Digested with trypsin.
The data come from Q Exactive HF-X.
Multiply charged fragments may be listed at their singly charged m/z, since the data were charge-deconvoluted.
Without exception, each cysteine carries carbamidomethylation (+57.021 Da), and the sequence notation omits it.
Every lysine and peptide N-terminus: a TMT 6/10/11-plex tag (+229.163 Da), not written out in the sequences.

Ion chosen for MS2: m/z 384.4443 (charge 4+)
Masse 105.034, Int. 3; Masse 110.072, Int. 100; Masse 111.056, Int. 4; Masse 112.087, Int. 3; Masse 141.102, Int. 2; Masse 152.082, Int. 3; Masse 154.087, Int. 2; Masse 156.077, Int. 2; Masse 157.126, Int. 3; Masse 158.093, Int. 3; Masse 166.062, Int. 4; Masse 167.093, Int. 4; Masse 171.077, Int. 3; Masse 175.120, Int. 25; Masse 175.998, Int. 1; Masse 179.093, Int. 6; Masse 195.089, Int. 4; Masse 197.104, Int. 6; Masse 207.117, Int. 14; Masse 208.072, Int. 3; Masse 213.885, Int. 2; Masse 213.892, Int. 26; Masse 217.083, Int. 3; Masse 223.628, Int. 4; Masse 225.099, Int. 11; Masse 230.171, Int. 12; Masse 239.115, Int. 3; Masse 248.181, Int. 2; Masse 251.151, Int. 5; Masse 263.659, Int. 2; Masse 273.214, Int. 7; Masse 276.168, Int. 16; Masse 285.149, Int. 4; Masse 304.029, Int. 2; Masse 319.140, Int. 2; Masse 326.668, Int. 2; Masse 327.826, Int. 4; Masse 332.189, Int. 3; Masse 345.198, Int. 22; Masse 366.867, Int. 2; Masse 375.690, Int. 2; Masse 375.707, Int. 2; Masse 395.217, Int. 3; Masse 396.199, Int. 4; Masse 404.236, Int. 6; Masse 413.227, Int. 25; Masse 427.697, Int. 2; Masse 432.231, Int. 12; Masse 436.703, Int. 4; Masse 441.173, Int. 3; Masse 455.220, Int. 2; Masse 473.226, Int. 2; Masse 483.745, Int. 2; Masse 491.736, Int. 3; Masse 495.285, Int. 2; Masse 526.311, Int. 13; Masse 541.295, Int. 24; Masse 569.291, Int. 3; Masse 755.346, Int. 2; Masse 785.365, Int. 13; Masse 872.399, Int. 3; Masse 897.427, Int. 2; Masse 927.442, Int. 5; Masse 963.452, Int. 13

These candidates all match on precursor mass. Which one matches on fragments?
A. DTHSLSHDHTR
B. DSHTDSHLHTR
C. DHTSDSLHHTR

B (DSHTDSHLHTR). Count the b and y ions that match: 5 for A, 16 for B and 10 for C.

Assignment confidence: 99%
Matched peaks: y1 +R 175.120, y2 +T 276.168, y3 +H 413.227, y3^2 207.117, y4 +L 526.311, y4^2 263.659, y5^2 +H 332.189, y6^2 +S 375.707, y8^2 +TD 483.745, b1 +D 345.198, b2 +S 432.231, b3 +H 569.291, b3^2 285.149, b5 +TD 785.365, b6 +S 872.399, b6^2 436.703, y1-NH3 158.093, y3-H2O 395.217, y3-NH3 396.199, b4-H2O^2 326.668, b6-H2O^2 427.697, a2 404.236, a3 541.295, internal SH-CO 197.104, internal TD 217.083, internal SH 225.099, internal HT 239.115, internal HL 251.151, internal SHTD 441.173, H immonium 110.072, R-NH3 immonium 112.087, cleaved tag 230.171